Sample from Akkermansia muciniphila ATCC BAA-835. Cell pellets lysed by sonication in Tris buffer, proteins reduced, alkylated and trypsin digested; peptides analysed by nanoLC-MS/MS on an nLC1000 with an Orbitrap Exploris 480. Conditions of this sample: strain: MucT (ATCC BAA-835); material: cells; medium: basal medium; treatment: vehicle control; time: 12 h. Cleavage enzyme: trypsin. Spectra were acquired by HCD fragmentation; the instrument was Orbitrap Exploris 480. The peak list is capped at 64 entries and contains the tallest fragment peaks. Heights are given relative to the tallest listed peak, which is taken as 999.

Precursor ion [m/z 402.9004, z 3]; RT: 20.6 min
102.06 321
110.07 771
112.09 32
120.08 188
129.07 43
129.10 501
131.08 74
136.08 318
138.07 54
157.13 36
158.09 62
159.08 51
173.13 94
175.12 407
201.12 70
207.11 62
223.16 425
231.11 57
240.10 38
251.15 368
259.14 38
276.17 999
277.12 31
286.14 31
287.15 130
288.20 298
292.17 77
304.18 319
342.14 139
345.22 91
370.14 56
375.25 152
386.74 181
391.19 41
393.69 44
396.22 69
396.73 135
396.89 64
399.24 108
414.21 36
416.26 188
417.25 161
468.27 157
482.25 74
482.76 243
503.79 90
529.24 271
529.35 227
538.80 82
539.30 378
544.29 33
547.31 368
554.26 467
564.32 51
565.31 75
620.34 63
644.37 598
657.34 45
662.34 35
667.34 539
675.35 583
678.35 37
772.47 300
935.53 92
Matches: {"ISAYKDLAAVR": "firm"}
Chemical formula: C54H91N15O16
Theoretical neutral mass: 1205.6768 Da
Error: +2.1 ppm
Intensity explained: 28%
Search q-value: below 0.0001
Observed mass: 1205.679 Da
Fragment assignments: 644.37 y6; 175.12 y1; 547.31 y10^2; 136.08 imm Y; 772.47 y7; 529.35 y5; 416.26 y4; 386.74 y7^2; 468.27 y8^2; 399.24 y4-NH3; 173.13 a2; 935.53 y8; 345.22 y3; 503.79 y9^2; 201.12 b2; 158.09 y1-NH3; 112.09 imm R-NH3